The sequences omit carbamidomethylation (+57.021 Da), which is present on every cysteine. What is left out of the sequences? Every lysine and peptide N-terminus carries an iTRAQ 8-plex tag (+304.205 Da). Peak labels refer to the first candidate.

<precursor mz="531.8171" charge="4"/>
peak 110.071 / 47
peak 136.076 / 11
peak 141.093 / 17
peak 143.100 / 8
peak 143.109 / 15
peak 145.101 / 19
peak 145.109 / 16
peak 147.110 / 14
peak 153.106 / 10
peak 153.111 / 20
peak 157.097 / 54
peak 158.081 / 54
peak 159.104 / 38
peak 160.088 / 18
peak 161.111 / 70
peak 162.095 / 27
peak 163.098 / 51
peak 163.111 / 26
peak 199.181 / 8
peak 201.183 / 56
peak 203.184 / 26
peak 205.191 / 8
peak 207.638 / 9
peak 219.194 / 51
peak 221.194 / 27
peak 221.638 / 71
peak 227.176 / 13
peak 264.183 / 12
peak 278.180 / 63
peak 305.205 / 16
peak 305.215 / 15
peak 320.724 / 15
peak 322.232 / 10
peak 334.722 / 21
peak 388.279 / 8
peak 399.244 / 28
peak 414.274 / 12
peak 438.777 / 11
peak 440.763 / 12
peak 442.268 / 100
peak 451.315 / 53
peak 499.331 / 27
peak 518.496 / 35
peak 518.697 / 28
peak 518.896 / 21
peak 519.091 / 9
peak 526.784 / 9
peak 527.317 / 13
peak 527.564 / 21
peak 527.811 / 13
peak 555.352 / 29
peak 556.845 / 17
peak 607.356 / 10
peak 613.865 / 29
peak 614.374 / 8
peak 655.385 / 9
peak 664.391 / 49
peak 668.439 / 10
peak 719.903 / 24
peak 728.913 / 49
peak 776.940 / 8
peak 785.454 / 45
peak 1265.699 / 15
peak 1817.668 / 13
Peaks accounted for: 451.315 (y1), 499.331 (y3^2), 556.845 (y4^2), 613.865 (y5^2), 664.391 (y6^2), 728.913 (y7^2), 785.454 (y8^2), 442.268 (b1), 221.638 (b1^2), 555.352 (b2), 278.180 (b2^2), 668.439 (b3), 334.722 (b3^2), 399.244 (b4^2), 655.385 (y6-H2O^2), 719.903 (y7-H2O^2), 776.940 (y8-NH3^2), 440.763 (b5-H2O^2), 414.274 (a1), 527.317 (precursor-H2O^4), 527.564 (precursor-NH3^4), 199.181 (LL-CO internal), 227.176 (LL internal), 110.071 (immonium H), 305.215 (tag ion), 527.811 (precursor-NH3^4+i), 614.374 (y5^2+i)
Peptide call: HLLETNDNKK
Confidence in the match: 0.99
Could also be: none close
Monoisotopic mass: 2123.2467 Da
Mass error: -3.5 ppm
Matched intensity: 48%
Bonds covered: 8 of 9

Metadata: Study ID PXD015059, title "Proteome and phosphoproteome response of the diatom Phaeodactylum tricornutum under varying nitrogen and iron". Source species: Phaeodactylum tricornutum. Recorded for this sample: material: cells; fraction: fraction 3. Spectrometer: LTQ Orbitrap Velos.